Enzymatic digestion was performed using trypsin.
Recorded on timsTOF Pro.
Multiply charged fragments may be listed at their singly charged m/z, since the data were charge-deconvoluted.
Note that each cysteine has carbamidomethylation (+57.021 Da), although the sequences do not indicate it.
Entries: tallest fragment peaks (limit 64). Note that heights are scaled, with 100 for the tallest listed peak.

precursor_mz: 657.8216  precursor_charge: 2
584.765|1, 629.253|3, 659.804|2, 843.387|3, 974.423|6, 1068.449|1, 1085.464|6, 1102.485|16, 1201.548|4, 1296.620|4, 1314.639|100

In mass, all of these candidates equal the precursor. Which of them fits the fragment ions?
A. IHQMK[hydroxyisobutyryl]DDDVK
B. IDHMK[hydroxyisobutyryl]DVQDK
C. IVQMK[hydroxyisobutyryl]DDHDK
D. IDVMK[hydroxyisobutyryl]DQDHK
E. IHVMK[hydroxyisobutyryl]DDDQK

Candidate C: IVQMK[hydroxyisobutyryl]DDHDK. The counts of b and y ions that match are 2 for A, 2 for B, 6 for C, 2 for D and 2 for E.

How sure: probable, 90%
Peak labels: y5 (629.253), y6 (843.387), y7 (974.423), y8 (1102.485), y9 (1201.548), b9 2+ (584.765), y8-NH3 (1085.464), parent (1314.639)